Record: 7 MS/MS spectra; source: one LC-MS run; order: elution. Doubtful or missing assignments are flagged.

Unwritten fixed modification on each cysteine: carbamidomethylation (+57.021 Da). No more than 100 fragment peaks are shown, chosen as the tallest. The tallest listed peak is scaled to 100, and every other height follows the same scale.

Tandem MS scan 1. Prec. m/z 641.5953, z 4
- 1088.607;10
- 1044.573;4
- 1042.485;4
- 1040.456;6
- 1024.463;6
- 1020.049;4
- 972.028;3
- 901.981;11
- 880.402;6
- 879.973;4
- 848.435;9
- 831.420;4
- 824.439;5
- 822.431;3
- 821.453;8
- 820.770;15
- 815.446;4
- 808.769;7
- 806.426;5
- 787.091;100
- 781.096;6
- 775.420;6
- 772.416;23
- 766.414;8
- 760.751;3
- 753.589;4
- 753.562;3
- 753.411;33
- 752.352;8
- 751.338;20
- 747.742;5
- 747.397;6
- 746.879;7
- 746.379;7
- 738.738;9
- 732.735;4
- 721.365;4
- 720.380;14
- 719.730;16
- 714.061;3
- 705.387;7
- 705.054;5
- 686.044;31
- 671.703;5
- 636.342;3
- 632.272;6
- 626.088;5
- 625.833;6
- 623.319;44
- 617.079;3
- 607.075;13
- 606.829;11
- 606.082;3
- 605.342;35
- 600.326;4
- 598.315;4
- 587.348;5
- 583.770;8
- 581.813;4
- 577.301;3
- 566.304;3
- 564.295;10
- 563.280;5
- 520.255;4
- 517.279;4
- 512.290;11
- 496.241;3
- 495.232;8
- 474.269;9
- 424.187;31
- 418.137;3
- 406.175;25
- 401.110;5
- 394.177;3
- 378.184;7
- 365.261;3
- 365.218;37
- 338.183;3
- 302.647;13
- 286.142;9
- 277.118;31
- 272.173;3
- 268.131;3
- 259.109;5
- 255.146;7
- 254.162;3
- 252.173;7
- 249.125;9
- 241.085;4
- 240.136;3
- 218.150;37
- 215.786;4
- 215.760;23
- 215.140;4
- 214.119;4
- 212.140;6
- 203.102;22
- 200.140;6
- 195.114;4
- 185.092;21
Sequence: TTTTTPRPATSTTRPTTTTITTPR at M+2
How sure: favoured
Measured neutral mass: 2562.352 Da (M+2 peak)
What each peak is: 185.092 (b(2)-H2O+); 203.102 (b(2)+); 254.162 (y(2)-H2O+); 255.146 (y(2)-NH3+); 272.173 (y(2)+); 286.142 (b(3)-H2O+); 474.269 (y(4)+); 587.348 (y(5)+); 686.044 (y(19)+++); 719.730 (y(20)+++); 753.411 (y(21)+++); 772.416 (y(7)-NH3+); 787.091 (y(22)+++); 820.770 (y(23)+++); 901.981 (y(17)++); 1020.049 (y(19)-NH3++); 1088.607 (y(10)+)

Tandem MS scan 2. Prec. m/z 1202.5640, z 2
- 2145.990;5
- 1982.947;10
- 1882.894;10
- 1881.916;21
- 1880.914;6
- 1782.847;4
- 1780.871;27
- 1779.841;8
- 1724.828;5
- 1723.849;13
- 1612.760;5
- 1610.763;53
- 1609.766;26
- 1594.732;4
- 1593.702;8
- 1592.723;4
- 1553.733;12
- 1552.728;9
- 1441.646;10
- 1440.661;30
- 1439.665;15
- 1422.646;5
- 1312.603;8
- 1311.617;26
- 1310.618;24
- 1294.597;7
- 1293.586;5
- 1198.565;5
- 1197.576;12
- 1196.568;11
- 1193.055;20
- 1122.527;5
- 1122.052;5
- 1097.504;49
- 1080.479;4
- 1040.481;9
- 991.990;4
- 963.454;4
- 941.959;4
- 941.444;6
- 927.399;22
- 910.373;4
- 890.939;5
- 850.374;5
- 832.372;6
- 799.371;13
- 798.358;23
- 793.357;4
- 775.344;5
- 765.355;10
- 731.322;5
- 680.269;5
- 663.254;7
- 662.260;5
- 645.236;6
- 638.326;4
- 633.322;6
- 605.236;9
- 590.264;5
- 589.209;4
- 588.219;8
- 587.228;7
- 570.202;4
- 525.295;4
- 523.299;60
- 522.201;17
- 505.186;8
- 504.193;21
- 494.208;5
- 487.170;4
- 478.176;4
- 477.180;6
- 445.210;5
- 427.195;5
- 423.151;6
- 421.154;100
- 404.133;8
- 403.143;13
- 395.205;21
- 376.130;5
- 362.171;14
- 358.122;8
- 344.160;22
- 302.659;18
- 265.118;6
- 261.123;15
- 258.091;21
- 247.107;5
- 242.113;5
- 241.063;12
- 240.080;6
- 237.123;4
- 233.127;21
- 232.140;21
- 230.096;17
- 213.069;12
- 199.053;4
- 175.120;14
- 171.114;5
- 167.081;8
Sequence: CPYTTGLGLENVGIECDKYGR at M+2
How sure: favoured
Other possibilities: CPYTTGLGLEN[Deamidated]VGIECDKYGR at M+1 - outside chance
A deamidated peptide is hard to tell from a heavier isotope of the unmodified one.
Organism: Echinococcus multilocularis | Measured neutral mass: 2403.113 Da (M+2 peak)
What each peak is under the best match: 171.114 (int(GL)); 175.120 (y(1)+); 230.096 (a(2)+); 232.140 (y(2)+); 233.127 (int(PY-CO)); 237.123 (int(YT-CO)); 240.080 (b(2)-H2O+); 247.107 (int(YT-H2O)); 258.091 (b(2)+); 261.123 (int(PY)); 265.118 (int(YT)); 344.160 (int(PYT-H2O)); 362.171 (int(PYT)); 395.205 (y(3)+); 403.143 (b(3)-H2O+); 421.154 (b(3)+); 494.208 (a(4)+); 504.193 (b(4)-H2O+); 522.201 (b(4)+); 523.299 (y(4)+); 605.236 (b(5)-H2O+); 633.322 (int(PYTTGL)); 638.326 (y(5)+); 662.260 (b(6)-H2O+); 680.269 (b(6)+); 765.355 (a(7)+); 775.344 (b(7)-H2O+); 793.357 (b(7)+); 798.358 (y(6)+); 832.372 (b(8)-H2O+); 850.374 (b(8)+); 910.373 (y(7)-NH3+); 927.399 (y(7)+); 963.454 (b(9)+); 1040.481 (y(8)+); 1080.479 (y(9)-NH3+); 1097.504 (y(9)+); 1193.055 (p-NH3++); 1196.568 (y(10)+); 1197.576 (y(10)+ iso1); 1293.586 (y(11)-NH3+); 1294.597 (y(11)-NH3+ iso1); 1310.618 (y(11)+); 1311.617 (y(11)+ iso1); 1422.646 (y(12)-NH3+); 1439.665 (y(12)+); 1440.661 (y(12)+ iso1); 1552.728 (y(13)+); 1553.733 (y(13)+ iso1); 1592.723 (y(14)-NH3+); 1609.766 (y(14)+); 1610.763 (y(14)+ iso1); 1880.914 (y(17)+); 1881.916 (y(17)+ iso1)

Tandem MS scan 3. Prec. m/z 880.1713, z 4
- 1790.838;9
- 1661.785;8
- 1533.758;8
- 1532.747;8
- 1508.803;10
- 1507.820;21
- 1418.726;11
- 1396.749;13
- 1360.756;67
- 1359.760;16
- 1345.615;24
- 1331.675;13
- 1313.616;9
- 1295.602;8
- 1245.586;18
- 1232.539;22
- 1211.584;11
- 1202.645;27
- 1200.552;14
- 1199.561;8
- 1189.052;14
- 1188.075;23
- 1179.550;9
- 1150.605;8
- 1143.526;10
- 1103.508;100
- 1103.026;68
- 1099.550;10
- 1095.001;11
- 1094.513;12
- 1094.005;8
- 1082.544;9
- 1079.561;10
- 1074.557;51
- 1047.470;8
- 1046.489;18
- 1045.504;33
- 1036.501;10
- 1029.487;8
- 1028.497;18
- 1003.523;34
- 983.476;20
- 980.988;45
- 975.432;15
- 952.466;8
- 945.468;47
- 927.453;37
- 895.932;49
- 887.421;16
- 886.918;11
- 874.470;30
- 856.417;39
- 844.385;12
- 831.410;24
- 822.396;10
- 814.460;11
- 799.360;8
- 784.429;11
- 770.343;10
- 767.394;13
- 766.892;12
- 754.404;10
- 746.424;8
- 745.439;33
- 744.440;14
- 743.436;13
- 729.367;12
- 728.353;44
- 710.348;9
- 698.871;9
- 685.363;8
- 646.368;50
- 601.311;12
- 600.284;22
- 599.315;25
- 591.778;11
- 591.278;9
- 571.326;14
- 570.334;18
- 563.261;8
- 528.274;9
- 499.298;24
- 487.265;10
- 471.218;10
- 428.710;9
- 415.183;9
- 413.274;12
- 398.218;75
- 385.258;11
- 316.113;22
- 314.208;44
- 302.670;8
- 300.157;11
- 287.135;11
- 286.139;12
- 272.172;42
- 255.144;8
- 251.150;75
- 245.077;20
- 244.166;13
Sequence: KPSTNAEQATN[Deamidated]GLDEAVEENSEKAEEVFNLPR
How sure: probable
PTMs: deamidation on N11 | Formula: C147H233N41O59 | Bond coverage: 26 of 31 | Organism: Echinococcus multilocularis | Measured neutral mass: 3516.656 Da
What each peak is: 245.077 (int(DE)); 255.144 (y(2)-NH3+); 272.172 (y(2)+); 286.139 (int(PST)); 287.135 (int(TNA)); 300.157 (b(6)++); 316.113 (int(DEA)); 385.258 (y(3)+); 415.183 (int(GLDE)); 428.710 (b(8)++); 471.218 (int(PSTNA)); 499.298 (y(4)+); 528.274 (b(5)+); 563.261 (b(11)-H2O++); 591.778 (b(12)-H2O++); 599.315 (b(6)+); 646.368 (y(5)+); 710.348 (b(7)-H2O+); 728.353 (b(7)+); 745.439 (y(6)+); 766.892 (y(13)++); 767.394 (y(13)++ iso1); 770.343 (b(15)-H2O++); 822.396 (y(14)-H2O++); 831.410 (y(14)++); 856.417 (b(8)+); 874.470 (y(7)+); 886.918 (y(15)-H2O++); 887.421 (y(15)-NH3++); 895.932 (y(15)++); 927.453 (b(9)+); 945.468 (y(16)++); 980.988 (y(17)++); 1003.523 (y(8)+); 1028.497 (b(10)+); 1036.501 (y(18)-H2O++); 1045.504 (y(18)++); 1074.557 (y(9)+); 1094.005 (b(21)++); 1094.513 (y(19)-NH3++); 1103.026 (y(19)++); 1143.526 (b(11)+); 1179.550 (y(21)-NH3++); 1188.075 (y(21)++); 1200.552 (b(12)+); 1202.645 (y(10)+); 1245.586 (y(22)++); 1295.602 (b(13)-H2O+); 1313.616 (b(13)+); 1331.675 (y(11)+); 1418.726 (y(12)+); 1532.747 (y(13)+); 1533.758 (y(13)+ iso1); 1661.785 (y(14)+); 1790.838 (y(15)+)

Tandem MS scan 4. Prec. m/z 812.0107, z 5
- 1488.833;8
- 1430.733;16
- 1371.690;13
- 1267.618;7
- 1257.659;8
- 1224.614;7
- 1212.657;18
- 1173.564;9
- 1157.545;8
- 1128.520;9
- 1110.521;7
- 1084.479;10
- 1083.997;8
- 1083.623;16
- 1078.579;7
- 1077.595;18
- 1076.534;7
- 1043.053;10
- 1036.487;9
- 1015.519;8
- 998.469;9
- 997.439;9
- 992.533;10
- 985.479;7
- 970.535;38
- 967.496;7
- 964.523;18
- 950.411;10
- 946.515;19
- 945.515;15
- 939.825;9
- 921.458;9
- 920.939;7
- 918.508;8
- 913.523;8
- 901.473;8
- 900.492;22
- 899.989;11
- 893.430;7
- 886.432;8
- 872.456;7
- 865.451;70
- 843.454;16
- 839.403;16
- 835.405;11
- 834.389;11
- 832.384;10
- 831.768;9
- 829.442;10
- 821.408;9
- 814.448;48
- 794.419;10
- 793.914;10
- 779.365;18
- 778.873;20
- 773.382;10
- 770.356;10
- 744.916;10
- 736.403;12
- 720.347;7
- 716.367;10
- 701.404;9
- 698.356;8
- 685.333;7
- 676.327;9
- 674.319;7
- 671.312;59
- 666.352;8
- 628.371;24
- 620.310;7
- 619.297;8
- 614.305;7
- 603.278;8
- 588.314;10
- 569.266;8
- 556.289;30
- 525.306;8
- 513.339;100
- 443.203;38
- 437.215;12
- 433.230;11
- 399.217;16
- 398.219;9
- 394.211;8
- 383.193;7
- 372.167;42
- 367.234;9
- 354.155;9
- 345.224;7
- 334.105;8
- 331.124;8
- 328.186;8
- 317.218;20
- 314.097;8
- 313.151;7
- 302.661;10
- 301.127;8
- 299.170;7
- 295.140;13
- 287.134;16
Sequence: AYHAIDPAKNWTMGINGETGQLVDMKELGVWDPVAVK at M+2
How sure: probable
PTMs: none | Formula: C182H281N47O54S2 | Bond coverage: 24 of 36 | Organism: Echinococcus multilocularis | Measured neutral mass: 4055.017 Da (M+2 peak)
What each peak is: 287.134 (int(TGQ)); 299.170 (int(GQL)); 301.127 (int(YH)); 317.218 (y(3)+); 328.186 (int(LVD)); 354.155 (b(3)-H2O+); 367.234 (int(PVAV)); 372.167 (b(3)+); 383.193 (int(DPVA)); 399.217 (y(7)-NH3++); 437.215 (int(HAID)); 443.203 (b(4)+); 513.339 (y(5)+); 556.289 (b(5)+); 614.305 (b(17)+++); 628.371 (y(6)+); 671.312 (b(6)+); 676.327 (b(12)-NH3++); 736.403 (y(13)++); 770.356 (b(14)-NH3++); 778.873 (b(14)++); 793.914 (y(14)++); 794.419 (y(14)++ iso1); 814.448 (y(7)+); 821.408 (b(8)-H2O+); 835.405 (b(15)++); 839.403 (b(8)+); 843.454 (y(15)++); 899.989 (y(16)++); 900.492 (y(16)++ iso1); 913.523 (y(8)+); 920.939 (b(17)++); 967.496 (b(9)+); 970.535 (y(9)+); 985.479 (b(18)++); 992.533 (y(18)++); 1043.053 (y(19)++); 1083.623 (y(10)+); 1128.520 (b(21)++); 1212.657 (y(11)+); 1267.618 (b(11)+)

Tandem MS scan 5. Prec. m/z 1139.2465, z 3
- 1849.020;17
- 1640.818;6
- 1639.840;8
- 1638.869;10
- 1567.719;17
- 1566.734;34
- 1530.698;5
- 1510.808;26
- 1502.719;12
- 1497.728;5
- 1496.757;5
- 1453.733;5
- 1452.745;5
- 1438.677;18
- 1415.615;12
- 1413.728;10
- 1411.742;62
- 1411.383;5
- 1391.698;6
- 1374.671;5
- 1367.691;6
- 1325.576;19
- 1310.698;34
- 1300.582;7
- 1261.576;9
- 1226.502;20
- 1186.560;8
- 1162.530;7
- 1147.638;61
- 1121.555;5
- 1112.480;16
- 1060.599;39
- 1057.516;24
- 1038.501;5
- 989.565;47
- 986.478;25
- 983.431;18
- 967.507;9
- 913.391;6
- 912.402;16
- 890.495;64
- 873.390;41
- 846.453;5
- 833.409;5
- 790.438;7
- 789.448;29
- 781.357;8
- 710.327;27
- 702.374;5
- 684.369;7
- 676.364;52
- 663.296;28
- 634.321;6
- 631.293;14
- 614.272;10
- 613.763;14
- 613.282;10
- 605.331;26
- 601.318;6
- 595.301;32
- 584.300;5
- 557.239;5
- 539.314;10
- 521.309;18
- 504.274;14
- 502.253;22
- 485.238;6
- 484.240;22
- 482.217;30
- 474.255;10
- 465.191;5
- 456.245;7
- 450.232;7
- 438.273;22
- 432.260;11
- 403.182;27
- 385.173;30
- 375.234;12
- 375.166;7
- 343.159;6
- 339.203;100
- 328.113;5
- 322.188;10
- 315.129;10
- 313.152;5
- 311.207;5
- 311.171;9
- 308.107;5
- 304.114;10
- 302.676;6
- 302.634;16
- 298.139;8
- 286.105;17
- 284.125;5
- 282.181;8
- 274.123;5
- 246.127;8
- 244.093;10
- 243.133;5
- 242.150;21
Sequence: KGFVSDM[Oxidation]MAENVLQPLQVTYSAVTLATETVR at M+1
How sure: probable
Other possibilities: KGFVSDMM[Oxidation]AENVLQPLQVTYSAVTLATETVR at M+1 - outside chance
The fragments leave the site open.
PTMs: oxidation on M7 | Formula: C149H244N38O49S2 | Bond coverage: 23 of 30 | Organism: Echinococcus multilocularis | Measured neutral mass: 3414.718 Da (M+1 peak)
What each peak is under the best match: 242.150 (int(LQ)); 244.093 (int(EN)); 315.129 (int(AEN)); 339.203 (int(LQP)); 343.159 (int(ENV)); 375.234 (y(3)+); 403.182 (int(ATET)); 432.260 (b(4)+); 438.273 (int(VLQP)); 456.245 (int(ENVL)); 504.274 (y(4)+); 605.331 (y(5)+); 613.763 (b(11)++); 634.321 (b(6)+); 663.296 (b(12)++); 676.364 (y(6)+); 781.357 (b(7)+); 789.448 (y(7)+); 890.495 (y(8)+); 912.402 (b(8)+); 983.431 (b(9)+); 989.565 (y(9)+); 1060.599 (y(10)+); 1112.480 (b(10)+); 1147.638 (y(11)+); 1226.502 (b(11)+); 1310.698 (y(12)+); 1325.576 (b(12)+); 1374.671 (b(13)-CH4SO+); 1411.742 (y(13)+); 1438.677 (b(13)+); 1510.808 (y(14)+); 1566.734 (b(14)+); 1638.869 (y(15)+); 1849.020 (y(17)+)

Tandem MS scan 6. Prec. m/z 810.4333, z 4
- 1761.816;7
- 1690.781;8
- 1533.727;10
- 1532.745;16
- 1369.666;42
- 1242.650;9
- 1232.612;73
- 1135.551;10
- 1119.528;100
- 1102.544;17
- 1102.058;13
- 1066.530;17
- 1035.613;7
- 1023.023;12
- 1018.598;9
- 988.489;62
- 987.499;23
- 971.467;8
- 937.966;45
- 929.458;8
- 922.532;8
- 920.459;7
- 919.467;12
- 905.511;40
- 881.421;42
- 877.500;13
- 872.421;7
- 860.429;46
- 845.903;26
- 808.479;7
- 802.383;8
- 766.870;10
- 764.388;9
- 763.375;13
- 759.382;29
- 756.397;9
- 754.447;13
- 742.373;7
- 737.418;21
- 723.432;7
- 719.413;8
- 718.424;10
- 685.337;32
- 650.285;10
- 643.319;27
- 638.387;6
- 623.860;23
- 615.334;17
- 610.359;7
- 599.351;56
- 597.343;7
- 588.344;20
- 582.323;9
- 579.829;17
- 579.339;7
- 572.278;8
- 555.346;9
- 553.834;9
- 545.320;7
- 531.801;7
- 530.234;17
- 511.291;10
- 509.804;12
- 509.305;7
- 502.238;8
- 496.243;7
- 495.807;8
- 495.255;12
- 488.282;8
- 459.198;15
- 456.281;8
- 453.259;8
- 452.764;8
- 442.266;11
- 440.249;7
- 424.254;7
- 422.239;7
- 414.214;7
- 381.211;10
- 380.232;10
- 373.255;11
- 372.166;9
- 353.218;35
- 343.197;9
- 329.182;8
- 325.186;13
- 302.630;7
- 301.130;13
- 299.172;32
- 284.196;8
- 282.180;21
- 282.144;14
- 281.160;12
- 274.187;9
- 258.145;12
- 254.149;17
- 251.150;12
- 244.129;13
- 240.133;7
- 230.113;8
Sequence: QAVVDKLPAIASAVLASAYHLMQTCPEVVR at M+1
How sure: secure
PTMs: only the fixed ones | Formula: C143H237N39O42S2 | Bond coverage: 21 of 29 | Organism: Echinococcus multilocularis | Measured neutral mass: 3237.704 Da (M+1 peak)
What each peak is: 230.113 (int(QT)); 240.133 (int(SAV-H2O)); 244.129 (int(DK)); 251.150 (int(HL)); 258.145 (int(SAV)); 274.187 (y(2)+); 281.160 (b(3)-H2O+); 282.144 (b(3)-NH3+); 282.180 (int(LPA)); 284.196 (int(AVL)); 299.172 (b(3)+); 301.130 (int(YH)); 329.182 (int(ASAV)); 343.197 (int(VDK)); 353.218 (int(PAIA)); 372.166 (int(AYH)); 373.255 (y(3)+); 380.232 (b(4)-H2O+); 381.211 (b(4)-NH3+); 414.214 (int(YHL)); 440.249 (int(PAIAS)); 442.266 (int(VVDK)); 452.764 (b(9)-H2O++); 453.259 (b(9)-NH3++); 456.281 (int(VDKL)); 459.198 (int(SAYH)); 495.255 (b(5)-H2O+); 496.243 (b(5)-NH3+); 509.305 (b(10)-H2O++); 509.804 (b(10)-NH3++); 511.291 (int(PAIASA)); 545.320 (b(11)-NH3++); 553.834 (b(11)++); 582.323 (y(5)-NH3+); 588.344 (b(12)-H2O++); 597.343 (b(12)++); 599.351 (y(5)+); 623.860 (b(13)-H2O++); 685.337 (y(11)++); 737.418 (b(7)-NH3+); 754.447 (b(7)+); 759.382 (y(6)+); 766.870 (y(12)++); 802.383 (y(13)++); 845.903 (y(14)++); 860.429 (y(7)+); 872.421 (y(15)-H2O++); 881.421 (y(15)++); 905.511 (b(9)-NH3+); 922.532 (b(9)+); 929.458 (y(16)-NH3++); 937.966 (y(16)++); 971.467 (y(8)-NH3+); 987.499 (y(17)++); 988.489 (y(8)+); 1018.598 (b(10)-NH3+); 1023.023 (y(18)++); 1035.613 (b(10)+); 1066.530 (y(19)++); 1102.058 (y(20)++); 1119.528 (y(9)+); 1232.612 (y(10)+); 1242.650 (y(23)++); 1369.666 (y(11)+); 1532.745 (y(12)+); 1690.781 (y(14)+); 1761.816 (y(15)+)

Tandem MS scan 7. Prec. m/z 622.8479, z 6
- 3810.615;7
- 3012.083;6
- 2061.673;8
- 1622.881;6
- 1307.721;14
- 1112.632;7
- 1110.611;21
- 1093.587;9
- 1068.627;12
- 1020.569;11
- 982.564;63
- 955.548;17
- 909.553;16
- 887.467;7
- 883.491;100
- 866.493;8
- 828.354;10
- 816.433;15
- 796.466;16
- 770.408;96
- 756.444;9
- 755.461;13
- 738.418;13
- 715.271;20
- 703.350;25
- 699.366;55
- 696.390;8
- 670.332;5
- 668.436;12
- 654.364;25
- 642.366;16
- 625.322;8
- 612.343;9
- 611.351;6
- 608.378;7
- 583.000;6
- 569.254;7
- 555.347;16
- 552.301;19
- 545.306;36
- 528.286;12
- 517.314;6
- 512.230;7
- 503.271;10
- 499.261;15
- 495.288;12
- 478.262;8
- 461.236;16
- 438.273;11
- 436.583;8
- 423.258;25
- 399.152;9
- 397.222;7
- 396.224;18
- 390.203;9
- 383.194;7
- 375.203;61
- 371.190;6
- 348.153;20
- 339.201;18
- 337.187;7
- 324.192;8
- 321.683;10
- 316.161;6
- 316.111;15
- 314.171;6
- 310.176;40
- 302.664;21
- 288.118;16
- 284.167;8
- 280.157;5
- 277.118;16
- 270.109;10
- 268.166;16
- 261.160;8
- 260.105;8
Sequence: KIAELIASELVADEATLQTGIGSIPDSVLALLTNHK at M+1
How sure: probable
PTMs: none | Formula: C165H280N42O55 | Bond coverage: 10 of 35 | Organism: Echinococcus multilocularis | Measured neutral mass: 3731.044 Da (M+1 peak)
What each peak is: 284.167 (y(2)+); 436.583 (y(12)+++); 499.261 (y(4)+); 555.347 (b(5)+); 611.351 (b(12)-NH3++); 612.343 (y(5)+); 654.364 (y(12)++); 668.436 (b(6)+); 796.466 (y(7)+); 909.553 (y(8)+); 955.548 (b(9)+); 1068.627 (b(10)+); 1307.721 (y(12)+)

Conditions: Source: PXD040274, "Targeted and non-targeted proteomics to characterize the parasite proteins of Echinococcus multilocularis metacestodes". The sample analysed here came from Echinococcus multilocularis. The study characterises the proteome of in vitro grown Echinococcus multilocularis metacestodes, comparing vesicle tissue, vesicle fluid and conditioned culture medium, plus vesicle fluid from infected mice, and uses targeted proteomics to follow uptake of HA-tagged antigen B subunits. Experimental condition: material: metacestode vesicle tissue; method: nanoLC C18, Q Exactive, data-dependent label-free. The protein sample was treated with trypsin for digestion. Ions fragmented via HCD.